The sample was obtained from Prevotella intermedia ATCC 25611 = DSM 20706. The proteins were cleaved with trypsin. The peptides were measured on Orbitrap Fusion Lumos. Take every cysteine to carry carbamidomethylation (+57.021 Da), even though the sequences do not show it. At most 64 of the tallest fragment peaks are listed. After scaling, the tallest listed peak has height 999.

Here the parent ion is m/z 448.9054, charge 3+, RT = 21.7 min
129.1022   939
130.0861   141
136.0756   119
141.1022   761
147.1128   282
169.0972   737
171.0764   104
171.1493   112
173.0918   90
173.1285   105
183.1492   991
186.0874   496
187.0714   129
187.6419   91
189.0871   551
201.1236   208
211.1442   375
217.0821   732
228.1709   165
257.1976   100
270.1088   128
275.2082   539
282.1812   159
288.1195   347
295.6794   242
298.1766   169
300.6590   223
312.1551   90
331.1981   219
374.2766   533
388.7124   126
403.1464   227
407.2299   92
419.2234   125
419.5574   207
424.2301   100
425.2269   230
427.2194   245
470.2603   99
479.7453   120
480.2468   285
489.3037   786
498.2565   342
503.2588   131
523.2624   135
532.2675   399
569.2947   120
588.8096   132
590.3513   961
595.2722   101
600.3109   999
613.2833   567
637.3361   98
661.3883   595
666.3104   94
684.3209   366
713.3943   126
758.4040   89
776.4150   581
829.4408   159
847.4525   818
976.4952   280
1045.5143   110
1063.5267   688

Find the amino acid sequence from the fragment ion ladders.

A neutral mass of 1343.694 Da follows from the precursor at m/z 448.9054 with charge 3+.

Reading from the C-terminal end, the y series starts at water plus a proton (19.018):
y1 147.1128: +128.0950 = K
y2 275.2082: +128.0954 = K
y3 374.2766: +99.0684 = V
y4 489.3037: +115.0271 = D
y5 590.3513: +101.0476 = T
y6 661.3883: +71.0370 = A
y7 776.4150: +115.0267 = D
y8 847.4525: +71.0375 = A
y9 976.4952: +129.0427 = E
y10 1063.5267: +87.0315 = S
Final y -> MH+: 281.17 = residues not identified by this step

b series read N-terminus first; origin at a proton (1.007):
b2 169.0972: +168.0899 = maybe A + P; order not shown
b3 282.1812: +113.0840 = L/I
b5 498.2565: +216.0753 = maybe D + T, or E + S; order not shown
b6 569.2947: +71.0382 = A
b7 684.3209: +115.0262 = D

So far the sequence reads <168.0899>LSEADATDVKK, with masses in place of the unread parts. Leu and Ile weigh the same, so both are written L.

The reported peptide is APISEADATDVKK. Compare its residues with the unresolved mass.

AP accounts for the 168.0899 gap (calc. 168.090).
The peptide's calculated mass is 1343.693 Da.

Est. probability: 99%
Peaks accounted for: 147.1128 [y1], 275.2082 [y2], 374.2766 [y3], 187.6419 [y3++], 489.3037 [y4], 590.3513 [y5], 295.6794 [y5++], 661.3883 [y6], 331.1981 [y6++], 776.4150 [y7], 388.7124 [y7++], 847.4525 [y8], 424.2301 [y8++], 976.4952 [y9], 1063.5267 [y10], 532.2675 [y10++], 588.8096 [y11++], 637.3361 [y12++], 425.2269 [y12+++], 169.0972 [b2], 282.1812 [b3], 498.2565 [b5], 569.2947 [b6], 684.3209 [b7], 129.1022 [y1-H2O], 130.0861 [y1-NH3], 257.1976 [y2-H2O], 758.4040 [y7-H2O], 829.4408 [y8-H2O], 479.7453 [y9-H2O++], 1045.5143 [y10-H2O], 523.2624 [y10-H2O++], 480.2468 [b5-H2O], 666.3104 [b7-H2O], 141.1022 [a2], 470.2603 [a5], 173.0918 [int AT], 173.1285 [int IS-CO], 183.1492 [int PI-CO], 187.0714 [int AD], 189.0871 [int SE-CO], 201.1236 [int IS], 211.1442 [int PI], 217.0821 [int SE], 228.1709 [int VK], 270.1088 [int SEA-H2O], 288.1195 [int SEA], 298.1766 [int PIS], 403.1464 [int SEAD], 427.2194 [int PISE], 613.2833 [int PISEAD]